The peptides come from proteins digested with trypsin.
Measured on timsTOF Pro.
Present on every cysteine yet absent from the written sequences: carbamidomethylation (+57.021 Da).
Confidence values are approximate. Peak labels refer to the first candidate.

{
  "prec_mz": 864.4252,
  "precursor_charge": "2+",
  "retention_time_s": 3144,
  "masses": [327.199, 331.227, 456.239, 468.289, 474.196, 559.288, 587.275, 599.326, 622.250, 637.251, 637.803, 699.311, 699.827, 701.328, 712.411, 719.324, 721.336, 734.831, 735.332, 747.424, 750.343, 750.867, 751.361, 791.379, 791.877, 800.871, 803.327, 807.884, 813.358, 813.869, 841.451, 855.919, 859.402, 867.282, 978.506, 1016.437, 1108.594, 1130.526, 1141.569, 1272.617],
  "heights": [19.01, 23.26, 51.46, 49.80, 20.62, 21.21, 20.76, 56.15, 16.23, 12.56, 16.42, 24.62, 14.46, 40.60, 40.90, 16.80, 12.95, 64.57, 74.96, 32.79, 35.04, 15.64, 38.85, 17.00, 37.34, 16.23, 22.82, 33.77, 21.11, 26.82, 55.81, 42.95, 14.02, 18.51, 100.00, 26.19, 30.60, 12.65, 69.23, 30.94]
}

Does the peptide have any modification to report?
None.

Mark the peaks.
331.23: y3 | 468.29: y4 | 599.33: y5 | 712.41: y6 | 841.45: y7 | 978.51: y8 | 1141.57: y9 | 1272.62: y10 | 701.33: y11^2 | 750.87: y12^2 | 807.88: y13^2 | 327.20: b3 | 456.24: b4 | 587.28: b5 | 750.34: b6 | 1016.44: b8 | 699.31: b11^2 | 734.83: b12^2 | 791.38: b13^2 | 559.29: a5 | 855.92: prec-17^2 | 474.20: internal-NVEM | 735.33: b12^2 iso1

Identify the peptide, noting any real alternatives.
LNVEMYHEIMHALK
Confidence in the match: confident

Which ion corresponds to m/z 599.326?
The identity of the m/z 599.326 peak is y5: the last 5 residues (MHALK), charge 1+.

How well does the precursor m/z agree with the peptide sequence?
The error is -10.2 ppm, given a calculated m/z of 864.4340.

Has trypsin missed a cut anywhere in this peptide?
No site was missed.

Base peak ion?
The peak at m/z 978.506 belongs to y8, i.e. the last 8 residues (HEIMHALK), charge 1+.